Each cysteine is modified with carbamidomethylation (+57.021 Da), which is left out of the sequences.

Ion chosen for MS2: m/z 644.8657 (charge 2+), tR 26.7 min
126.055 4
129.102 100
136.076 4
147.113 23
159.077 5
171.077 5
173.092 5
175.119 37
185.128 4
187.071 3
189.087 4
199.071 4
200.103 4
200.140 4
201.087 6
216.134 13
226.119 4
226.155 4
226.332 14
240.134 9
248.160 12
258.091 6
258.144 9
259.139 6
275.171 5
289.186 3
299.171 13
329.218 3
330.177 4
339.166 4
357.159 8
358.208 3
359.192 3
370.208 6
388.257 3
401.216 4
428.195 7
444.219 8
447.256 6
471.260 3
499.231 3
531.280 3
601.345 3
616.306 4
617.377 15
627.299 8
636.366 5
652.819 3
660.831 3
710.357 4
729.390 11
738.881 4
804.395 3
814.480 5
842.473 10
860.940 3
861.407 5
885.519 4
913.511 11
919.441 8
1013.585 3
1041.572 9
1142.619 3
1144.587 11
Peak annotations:
y1 +K	147.11
y2 +T	248.16
y4 +AQ	447.26
b5	616.31
b6 +L	729.39
b7 +I	842.47
b8 +A	913.51
b9 +Q	1041.57
b10 +T	1142.62
y1-H2O	129.10
y3-H2O	358.21
y3-NH3	359.19
a7	814.48
a8	885.52
Assignment: TRTEQLIAQTK
Match probability: 99%
Next best: none
PTMs: none
Formula: C54H97N17O19
Share of listed intensity explained: 39%
Bond coverage: 6 of 10
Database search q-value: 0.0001
Organism: Rattus norvegicus
Precursor neutral mass: 1287.717 Da
Order not shown by the fragments: T1-Q5

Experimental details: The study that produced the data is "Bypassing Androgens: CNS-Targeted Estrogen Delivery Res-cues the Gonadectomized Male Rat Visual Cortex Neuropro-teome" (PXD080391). Sample from Rattus norvegicus. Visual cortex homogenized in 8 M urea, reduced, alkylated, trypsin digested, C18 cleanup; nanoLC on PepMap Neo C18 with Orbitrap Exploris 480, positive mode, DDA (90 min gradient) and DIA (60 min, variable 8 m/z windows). Protease for the digest: trypsin. Data were collected on Orbitrap Exploris 480.